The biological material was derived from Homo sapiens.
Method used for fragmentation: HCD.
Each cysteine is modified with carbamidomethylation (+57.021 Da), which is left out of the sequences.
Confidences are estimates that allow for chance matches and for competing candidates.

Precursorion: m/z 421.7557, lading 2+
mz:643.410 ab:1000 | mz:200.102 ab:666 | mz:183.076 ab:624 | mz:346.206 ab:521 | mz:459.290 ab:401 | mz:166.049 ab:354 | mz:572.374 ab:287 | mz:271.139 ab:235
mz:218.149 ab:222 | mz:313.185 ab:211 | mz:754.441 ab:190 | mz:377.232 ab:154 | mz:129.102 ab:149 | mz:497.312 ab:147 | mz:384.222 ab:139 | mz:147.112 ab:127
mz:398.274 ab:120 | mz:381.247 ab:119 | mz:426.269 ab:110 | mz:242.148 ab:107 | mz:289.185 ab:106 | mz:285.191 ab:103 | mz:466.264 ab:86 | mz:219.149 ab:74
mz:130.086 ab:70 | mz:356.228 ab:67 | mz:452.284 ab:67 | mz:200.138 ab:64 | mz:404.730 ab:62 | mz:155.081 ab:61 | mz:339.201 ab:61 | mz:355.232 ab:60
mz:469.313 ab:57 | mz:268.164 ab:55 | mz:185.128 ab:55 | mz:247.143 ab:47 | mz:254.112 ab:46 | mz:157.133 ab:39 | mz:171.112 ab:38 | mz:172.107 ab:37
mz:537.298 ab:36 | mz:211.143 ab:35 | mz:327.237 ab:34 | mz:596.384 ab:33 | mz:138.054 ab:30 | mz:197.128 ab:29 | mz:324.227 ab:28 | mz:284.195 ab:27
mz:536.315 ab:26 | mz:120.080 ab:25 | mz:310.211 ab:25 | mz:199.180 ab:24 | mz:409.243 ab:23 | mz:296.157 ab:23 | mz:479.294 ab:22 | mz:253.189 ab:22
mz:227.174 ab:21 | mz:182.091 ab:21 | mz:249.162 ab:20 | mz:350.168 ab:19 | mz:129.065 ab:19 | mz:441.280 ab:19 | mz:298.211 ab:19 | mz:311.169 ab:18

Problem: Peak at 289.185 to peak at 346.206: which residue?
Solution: A gap of 57.021 fits glycine (G), residue mass 57.021.

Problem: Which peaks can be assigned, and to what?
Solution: 147.112: y_1, 218.149: y_2, 289.185: y_3, 346.206: y_4, 459.290: y_5, 572.374: y_6, 643.410: y_7, 200.102: b_2, 271.139: b_3, 384.222: b_4, 129.102: y_1-H2O, 130.086: y_1-NH3, 200.138: y_2-H2O, 754.441: y_8-NH3, 182.091: b_2-H2O, 183.076: b_2-NH3, 254.112: b_3-NH3, 479.294: b_5-H2O, 536.315: b_6-H2O, 537.298: b_6-NH3, 172.107: a_2, 356.228: a_4, 129.065: int. GA, 157.133: int. AL-CO, 171.112: int. LG, 185.128: int. AL, 199.180: int. LL-CO, 227.174: int. LL, 242.148: int. LGA, 284.195: int. LLG, 298.211: int. ALL, 313.185: int. QAL, 355.232: int. ALLG, 426.269: int. QALL

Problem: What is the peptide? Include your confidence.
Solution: AQALLGAAK
Confidence: 99%

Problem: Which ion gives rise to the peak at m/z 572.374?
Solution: The peak at m/z 572.374 is assigned to y_6, which represents the last 6 residues (LLGAAK), charge 1+.

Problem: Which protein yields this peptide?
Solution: Pyrroline-5-carboxylate reductase 1, mitochondrial (PYCR1, P32322), residues 207 to 215 (shared; other genes: 1).

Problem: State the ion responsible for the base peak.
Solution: mz=643.410; ion=y_7; description=the last 7 residues (ALLGAAK), charge 1+

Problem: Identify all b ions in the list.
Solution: b2, b3 and b4.